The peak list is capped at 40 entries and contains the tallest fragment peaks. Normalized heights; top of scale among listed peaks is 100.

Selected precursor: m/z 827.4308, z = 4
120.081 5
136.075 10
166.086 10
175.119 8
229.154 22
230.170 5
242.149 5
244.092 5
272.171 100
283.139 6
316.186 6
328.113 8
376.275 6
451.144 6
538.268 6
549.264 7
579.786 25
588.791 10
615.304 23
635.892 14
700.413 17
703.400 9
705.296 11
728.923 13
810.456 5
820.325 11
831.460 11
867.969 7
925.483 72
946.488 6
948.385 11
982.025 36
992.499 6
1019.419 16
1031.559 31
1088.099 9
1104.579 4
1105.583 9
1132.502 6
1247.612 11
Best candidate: [+229.1629]-VIK[+229.1629]DEGGIEGYDDIVLLAQDSAC[+57.0215]DPR [99%]
Calculated monoisotopic mass: 3305.6855 Da | Error: +2.6 ppm | Share of listed intensity explained: 67% | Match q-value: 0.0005 | Species: Oceanidesulfovibrio marinus
Assigned peaks: immonium Y = 136.075; y1 = 175.119; tag ion = 230.170; QD internal = 244.092; y2 = 272.171; GYDD internal = 451.144; b8^2 = 635.892; b9^2 = 700.413; y6 = 705.296; b10^2 = 728.923; b11^2 = 810.456; y7 = 820.325; b12^2 = 867.969; b13^2 = 925.483; y8 = 948.385; b14^2 = 982.025; y9 = 1019.419; b15^2 = 1031.559; b16^2 = 1088.099; y10 = 1132.502

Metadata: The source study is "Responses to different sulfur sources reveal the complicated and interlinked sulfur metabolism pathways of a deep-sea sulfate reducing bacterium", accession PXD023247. Derived from Oceanidesulfovibrio marinus. Experimental condition: run type: fraction series; strain: CS1; material: cells. The digesting enzyme was trypsin. MS/MS on Q Exactive Plus, fragmentation by HCD.